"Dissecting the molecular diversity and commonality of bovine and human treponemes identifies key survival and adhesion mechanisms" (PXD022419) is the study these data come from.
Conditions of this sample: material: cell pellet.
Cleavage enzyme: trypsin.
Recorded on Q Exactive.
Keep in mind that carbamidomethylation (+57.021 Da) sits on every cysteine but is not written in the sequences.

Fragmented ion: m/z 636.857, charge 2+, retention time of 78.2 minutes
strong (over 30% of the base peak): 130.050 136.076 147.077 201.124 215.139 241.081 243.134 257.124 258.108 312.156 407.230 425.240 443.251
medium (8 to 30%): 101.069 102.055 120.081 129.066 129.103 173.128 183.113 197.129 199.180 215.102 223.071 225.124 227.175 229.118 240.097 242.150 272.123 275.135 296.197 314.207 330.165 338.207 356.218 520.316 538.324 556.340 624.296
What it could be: {"EIISLLESIQQ": "99%"}
PTMs: none
Molecular formula: C56H97N13O20
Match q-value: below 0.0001
Order not fixed by the main ion series: E1-I2, L6-I9
Assignments: 102.055 -> a_1; 129.066 -> y_1-H2O; 130.050 -> y_1-NH3; 147.077 -> y_1; 173.128 -> IS-CO internal; 183.113 -> IS-H2O internal; 199.180 -> II-CO internal; 201.124 -> IS internal; 215.139 -> a_2; 225.124 -> b_2-H2O; 227.175 -> II internal; 242.150 -> IQ internal; 243.134 -> b_2; 257.124 -> y_2-H2O; 258.108 -> y_2-NH3; 275.135 -> y_2; 296.197 -> IIS-H2O internal; 312.156 -> LES-H2O internal; 314.207 -> IIS internal; 330.165 -> LES internal; 338.207 -> b_3-H2O; 356.218 -> b_3; 425.240 -> b_4-H2O; 443.251 -> b_4; 538.324 -> b_5-H2O; 556.340 -> b_5